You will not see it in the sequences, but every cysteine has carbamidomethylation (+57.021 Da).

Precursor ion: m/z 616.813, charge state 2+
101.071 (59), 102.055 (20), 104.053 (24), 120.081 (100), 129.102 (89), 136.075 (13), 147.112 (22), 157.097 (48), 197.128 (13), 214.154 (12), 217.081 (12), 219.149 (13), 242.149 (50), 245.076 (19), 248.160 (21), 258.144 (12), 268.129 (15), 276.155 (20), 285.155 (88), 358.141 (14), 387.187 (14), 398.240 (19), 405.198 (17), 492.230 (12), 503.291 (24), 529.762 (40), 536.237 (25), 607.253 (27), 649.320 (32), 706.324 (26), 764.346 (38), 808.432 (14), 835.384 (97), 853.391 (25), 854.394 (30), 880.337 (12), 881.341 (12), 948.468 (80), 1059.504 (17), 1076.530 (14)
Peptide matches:
  (carb)-IQIADLMEEK (confidence 99%)
Mods: carbamylation on the N-terminus | Elemental formula: C52H89N13O19S | Explained intensity: 69% | Bond coverage: 9 of 9 | Measured neutral mass: 1231.611 Da | Order taken from the database: none
Peak identities:
101.071: imm. Q
102.055: imm. E
104.053: imm. M
129.102: a1
147.112: y1
157.097: b1
214.154: internal-QI-CO
242.149: internal-QI
258.144: y2-H2O
268.129: b2-NH3
276.155: y2
285.155: b2
387.187: y3-H2O
398.240: b3
405.198: y3
529.762: y9-H2O²⁺
536.237: y4
649.320: y5
764.346: y6
835.384: y7
948.468: y8
1059.504: y9-NH3
1076.530: y9

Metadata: Sample species: Homo sapiens. Enzymatic digestion was performed using trypsin. Fragmentation technique: HCD.